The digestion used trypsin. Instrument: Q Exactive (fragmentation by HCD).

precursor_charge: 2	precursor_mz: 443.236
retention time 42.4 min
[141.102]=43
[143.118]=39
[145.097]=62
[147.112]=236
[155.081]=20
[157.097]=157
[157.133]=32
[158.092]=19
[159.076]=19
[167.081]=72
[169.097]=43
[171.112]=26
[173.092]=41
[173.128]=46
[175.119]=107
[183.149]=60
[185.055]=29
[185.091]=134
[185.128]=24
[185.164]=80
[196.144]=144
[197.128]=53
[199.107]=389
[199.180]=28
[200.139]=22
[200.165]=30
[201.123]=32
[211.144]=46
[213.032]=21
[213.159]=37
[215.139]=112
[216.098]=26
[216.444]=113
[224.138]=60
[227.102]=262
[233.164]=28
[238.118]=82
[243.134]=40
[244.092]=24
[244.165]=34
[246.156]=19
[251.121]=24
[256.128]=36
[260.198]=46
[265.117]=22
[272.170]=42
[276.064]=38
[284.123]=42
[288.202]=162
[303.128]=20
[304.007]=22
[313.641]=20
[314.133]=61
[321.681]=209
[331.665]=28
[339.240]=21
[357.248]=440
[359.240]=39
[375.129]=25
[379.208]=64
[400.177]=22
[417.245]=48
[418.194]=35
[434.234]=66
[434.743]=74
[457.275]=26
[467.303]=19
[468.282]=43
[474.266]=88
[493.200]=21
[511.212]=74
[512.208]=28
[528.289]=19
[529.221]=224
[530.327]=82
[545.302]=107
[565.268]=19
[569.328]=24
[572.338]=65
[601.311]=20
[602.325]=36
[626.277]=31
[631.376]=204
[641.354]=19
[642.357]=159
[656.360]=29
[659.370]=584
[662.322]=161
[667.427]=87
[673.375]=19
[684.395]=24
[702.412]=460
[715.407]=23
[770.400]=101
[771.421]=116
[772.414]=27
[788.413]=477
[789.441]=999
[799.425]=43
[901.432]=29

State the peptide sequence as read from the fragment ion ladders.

Precursor m/z = 443.236, charge = 2+, neutral mass = 884.457 Da.

The y ladder begins at 19.018 (water plus a proton) and is read from the C-terminus:
y1 147.112: +128.094 = K
y2 260.198: +113.086 = L/I
y3 357.248: +97.050 = P
y5 572.338: +215.090 = possibly N + T, or Q + S (order not shown)
y6 659.370: +87.032 = S
y7 788.413: +129.043 = E
From: last y ion; to: whole peptide (MH+); difference: 97.05 = P

Take a proton (1.007) as the start and read the b series from the N-terminus:
b2 227.102: +226.095 = possibly E + P (order not shown)
b3 314.133: +87.031 = S
b5 529.221: +215.088 = possibly N + T, or Q + S (order not shown)
b6 626.277: +97.056 = P
Whole peptide (MH+, less water) minus the last b ion: 241.18 = possibly K + L/I (order not shown)

So far the sequence reads PES<gap 215.088>PLK, with masses in place of the unread parts. Any L could be I.

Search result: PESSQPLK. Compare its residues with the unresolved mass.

Gap 215.088 -> SQ (215.091)
Peptide mass: 884.460 Da (calculated).

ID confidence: firm
Matched peaks: y1 147.112 | a2 199.107 | b2 227.102 | y2 260.198 | internal SSQ 303.128 | b3 314.133 | y3-H2O 339.240 | y3 357.248 | precursor-H2O 2+ 434.234 | y4-NH3 468.282 | b5-H2O 511.212 | b5 529.221 | y5 572.338 | b6 626.277 | y6-H2O 641.354 | y6 659.370 | y7-H2O 770.400 | y7 788.413